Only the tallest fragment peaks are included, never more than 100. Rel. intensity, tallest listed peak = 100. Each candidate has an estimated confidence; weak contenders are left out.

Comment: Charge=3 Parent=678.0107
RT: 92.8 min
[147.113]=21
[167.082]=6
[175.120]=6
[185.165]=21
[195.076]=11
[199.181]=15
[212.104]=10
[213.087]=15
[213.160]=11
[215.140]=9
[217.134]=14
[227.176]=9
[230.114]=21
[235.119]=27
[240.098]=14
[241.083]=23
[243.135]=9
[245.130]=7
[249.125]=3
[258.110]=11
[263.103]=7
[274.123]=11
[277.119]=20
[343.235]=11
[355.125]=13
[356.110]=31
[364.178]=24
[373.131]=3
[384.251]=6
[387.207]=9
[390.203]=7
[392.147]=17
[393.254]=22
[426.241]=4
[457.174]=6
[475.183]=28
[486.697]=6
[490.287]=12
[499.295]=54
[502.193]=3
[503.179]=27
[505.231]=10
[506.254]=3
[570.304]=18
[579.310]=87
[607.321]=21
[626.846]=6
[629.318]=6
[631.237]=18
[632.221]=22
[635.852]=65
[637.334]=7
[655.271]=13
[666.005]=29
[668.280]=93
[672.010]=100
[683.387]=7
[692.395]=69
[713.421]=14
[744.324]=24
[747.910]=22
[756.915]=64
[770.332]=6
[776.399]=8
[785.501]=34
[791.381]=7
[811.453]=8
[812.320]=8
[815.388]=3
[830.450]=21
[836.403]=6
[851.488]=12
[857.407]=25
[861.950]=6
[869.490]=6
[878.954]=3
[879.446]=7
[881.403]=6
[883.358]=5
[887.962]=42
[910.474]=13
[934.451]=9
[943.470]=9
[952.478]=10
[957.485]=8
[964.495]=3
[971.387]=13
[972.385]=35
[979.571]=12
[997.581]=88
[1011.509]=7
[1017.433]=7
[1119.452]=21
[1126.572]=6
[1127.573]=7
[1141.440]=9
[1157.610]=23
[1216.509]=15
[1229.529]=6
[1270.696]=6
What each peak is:
- 147.113: y1
- 343.235: y3
- 785.501: y7
- 393.254: y7^2+
- 997.581: y9
- 499.295: y9^2+
- 1157.610: y10
- 579.310: y10^2+
- 1270.696: y11
- 635.852: y11^2+
- 692.395: y12^2+
- 756.915: y13^2+
- 830.450: y14^2+
- 887.962: y15^2+
- 952.478: y16^2+
- 258.110: b2
- 943.470: b16^2+
- 384.251: y7-18^2+
- 979.571: y9-18
- 490.287: y9-18^2+
- 570.304: y10-18^2+
- 626.846: y11-18^2+
- 683.387: y12-18^2+
- 747.910: y13-18^2+
- 878.954: y15-18^2+
- 879.446: y15-17^2+
- 240.098: b2-18
- 241.083: b2-17
- 355.125: b3-18
- 356.110: b3-17
- 502.193: b4-18
- 503.179: b4-17
- 631.237: b5-18
- 632.221: b5-17
- 744.324: b6-18
- 857.407: b7-18
- 1017.433: b8-18
- 836.403: b14-18^2+
- 934.451: b16-18^2+
- 230.114: a2
- 672.010: p-18^3+
- 199.181: LL-28 internal
- 213.087: PD internal
- 215.140: EL-28 internal
- 227.176: LL internal
- 243.135: EL internal
- 249.125: FE-28 internal
- 263.103: DF internal
- 274.123: LC(cam) internal
- 277.119: FE internal
- 387.207: LLC(cam) internal
- 390.203: FEL internal
- 392.147: EDF internal
- 505.231: DFEL internal
Proposed sequence: QEDFELLC(cam)PDGTRKPVK, 99%
Modifications: carbamidomethylation on C8
Calculated mass: 2031.0095 Da
Precursor mass error: +0.4 ppm
Intensity explained: 67%
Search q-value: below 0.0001
Measured neutral mass: 2031.010 Da

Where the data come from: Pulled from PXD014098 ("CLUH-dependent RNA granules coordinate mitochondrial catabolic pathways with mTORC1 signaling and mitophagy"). Sample organism: Mus musculus. Proteolysis: trypsin. The instrument in this experiment was Q Exactive; ions were fragmented by HCD.